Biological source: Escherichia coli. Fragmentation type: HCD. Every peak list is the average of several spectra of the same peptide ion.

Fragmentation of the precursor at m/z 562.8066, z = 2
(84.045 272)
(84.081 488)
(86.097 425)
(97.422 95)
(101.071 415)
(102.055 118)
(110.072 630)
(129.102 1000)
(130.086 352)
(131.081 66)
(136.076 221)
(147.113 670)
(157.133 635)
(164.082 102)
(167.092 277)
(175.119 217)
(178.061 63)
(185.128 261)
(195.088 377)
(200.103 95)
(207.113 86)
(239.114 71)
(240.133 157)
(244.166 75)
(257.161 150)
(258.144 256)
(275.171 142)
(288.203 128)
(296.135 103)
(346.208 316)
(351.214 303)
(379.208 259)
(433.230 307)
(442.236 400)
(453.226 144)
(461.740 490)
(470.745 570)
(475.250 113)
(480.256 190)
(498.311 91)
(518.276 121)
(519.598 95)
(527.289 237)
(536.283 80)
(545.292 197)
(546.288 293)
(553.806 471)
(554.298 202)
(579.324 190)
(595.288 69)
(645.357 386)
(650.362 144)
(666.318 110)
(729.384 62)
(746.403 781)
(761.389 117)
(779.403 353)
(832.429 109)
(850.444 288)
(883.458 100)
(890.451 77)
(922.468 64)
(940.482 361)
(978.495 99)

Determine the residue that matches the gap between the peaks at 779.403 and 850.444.
Taking the difference yields 71.041, in agreement with alanine (A), residue mass 71.037.

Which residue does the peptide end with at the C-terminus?
K = lysine.

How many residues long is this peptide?
11 amino acid residues.

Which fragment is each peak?
84.045 imm E-H2O; 84.081 imm K-NH3; 86.097 imm L/I; 101.071 imm Q; 102.055 imm E; 110.072 imm H; 129.102 y1-H2O; 130.086 y1-NH3; 147.113 y1; 157.133 a2; 167.092 internal-GH-CO; 185.128 b2; 195.088 internal-GH; 200.103 internal-AQ; 239.114 internal-HT; 257.161 y2-H2O; 258.144 y2-NH3; 275.171 y2; 296.135 internal-GHT; 346.208 y3; 351.214 a4; 379.208 b4; 433.230 y8-H2O^2+; 442.236 y8^2+; 461.740 y9-H2O^2+; 470.745 y9^2+; 475.250 y4; 480.256 b5; 527.289 y10^2+; 546.288 y5; 553.806 parent-H2O^2+; 554.298 parent-NH3^2+; 579.324 b6; 645.357 y6; 650.362 b7; 729.384 y7-NH3; 746.403 y7; 761.389 b8-H2O; 779.403 b8; 832.429 b9-H2O; 850.444 b9; 883.458 y8; 922.468 y9-H2O; 940.482 y9; 978.495 b10

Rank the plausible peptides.
ALGHTVAEAQK
Match confidence: 0.99

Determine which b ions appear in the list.
b2, b4, b5, b6, b7, b8, b9 and b10.

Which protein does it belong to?
Phosphoribosylamine--glycine ligase (purD, P15640), residues 389 to 399.

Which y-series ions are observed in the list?
y1, y2, y3, y4, y5, y6, y7, y8, y9 and y10.